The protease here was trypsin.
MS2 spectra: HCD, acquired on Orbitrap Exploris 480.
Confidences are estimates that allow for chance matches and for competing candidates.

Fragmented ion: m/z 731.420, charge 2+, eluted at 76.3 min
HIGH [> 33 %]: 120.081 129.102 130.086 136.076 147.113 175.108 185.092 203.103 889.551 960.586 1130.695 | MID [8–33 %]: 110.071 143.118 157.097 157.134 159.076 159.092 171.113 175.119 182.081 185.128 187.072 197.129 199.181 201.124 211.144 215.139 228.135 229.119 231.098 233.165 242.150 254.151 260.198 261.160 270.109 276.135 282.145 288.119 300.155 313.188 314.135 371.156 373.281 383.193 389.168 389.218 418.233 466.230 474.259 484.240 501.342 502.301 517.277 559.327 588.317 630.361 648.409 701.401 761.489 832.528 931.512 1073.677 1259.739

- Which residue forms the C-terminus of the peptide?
  K = lysine.

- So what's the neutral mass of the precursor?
  The expression (m/z − 1.00728) × 2 evaluates to 1460.825 Da.

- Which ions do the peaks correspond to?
  960.586 y9
889.551 y8
185.092 b2-H2O
120.081 imm F
130.086 y1-NH3
129.102 y1-H2O
203.103 b2
175.108 a2
147.113 y1
1130.695 y11
389.218 int LFQ
314.135 b3-H2O
648.409 y5
187.072 int EG
761.489 y6
371.156 b4-H2O
389.168 b4
373.281 y3
300.155 int EGL
501.342 y4
1259.739 y12
288.119 int TEG
276.135 int FQ
242.150 int QL
261.160 int LF
233.165 int LF-CO
260.198 y2
1073.677 y10
185.128 int LA
832.528 y7
159.076 int EG-CO
502.301 int LFQL
143.118 int GL-CO
484.240 b5-H2O
313.188 int LAGA
270.109 int TEG-H2O
157.134 int LA-CO
282.145 int EGL-H2O
231.098 int TE
171.113 int GL

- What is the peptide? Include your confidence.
  TTEGLAGALFQLIK [99%]

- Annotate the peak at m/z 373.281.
  Assignment for m/z 373.281: y3, i.e. the last 3 residues (LIK), charge 1+.

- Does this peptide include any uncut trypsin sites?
  No.